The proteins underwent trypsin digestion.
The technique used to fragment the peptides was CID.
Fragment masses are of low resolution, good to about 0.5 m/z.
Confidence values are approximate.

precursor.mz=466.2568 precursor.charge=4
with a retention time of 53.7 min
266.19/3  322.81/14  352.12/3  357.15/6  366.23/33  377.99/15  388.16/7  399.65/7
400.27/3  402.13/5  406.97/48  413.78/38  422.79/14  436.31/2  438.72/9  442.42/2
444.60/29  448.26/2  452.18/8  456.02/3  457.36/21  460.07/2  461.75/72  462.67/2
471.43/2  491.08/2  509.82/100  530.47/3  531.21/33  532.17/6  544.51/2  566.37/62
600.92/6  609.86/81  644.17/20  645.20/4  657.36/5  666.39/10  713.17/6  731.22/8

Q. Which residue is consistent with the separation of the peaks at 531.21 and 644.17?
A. It works out to 112.96, which fits leucine or isoleucine (L/I) (residue mass 113.08).

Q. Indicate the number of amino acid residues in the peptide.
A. 12 residues in total.

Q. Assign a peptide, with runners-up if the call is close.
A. [+229.1629]-TAELSLDQFHDK[+229.1629]
Probability: 99%

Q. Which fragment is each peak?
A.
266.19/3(unknown)  322.81/14(b4 2+)  352.12/3(unknown)  357.15/6(unknown)  366.23/33(unknown)  377.99/15(y7 3+)  388.16/7(y4 2+)  399.65/7(unknown)
400.27/3(unknown)  402.13/5(b2)  406.97/48(y8 3+)  413.78/38(b6-H2O 2+)  422.79/14(b6 2+)  436.31/2(unknown)  438.72/9(unknown)  442.42/2(unknown)
444.60/29(y9 3+)  448.26/2(unknown)  452.18/8(y5 2+)  456.02/3(unknown)  457.36/21(unknown)  460.07/2(unknown)  461.75/72(precursor-H2O 4+)  462.67/2(unknown)
471.43/2(unknown)  491.08/2(unknown)  509.82/100(y6 2+)  530.47/3(unknown)  531.21/33(b3)  532.17/6(b3 iso1)  544.51/2(unknown)  566.37/62(y7 2+)
600.92/6(unknown)  609.86/81(y8 2+)  644.17/20(b4)  645.20/4(b4 iso1)  657.36/5(unknown)  666.39/10(y9 2+)  713.17/6(unknown)  731.22/8(b5)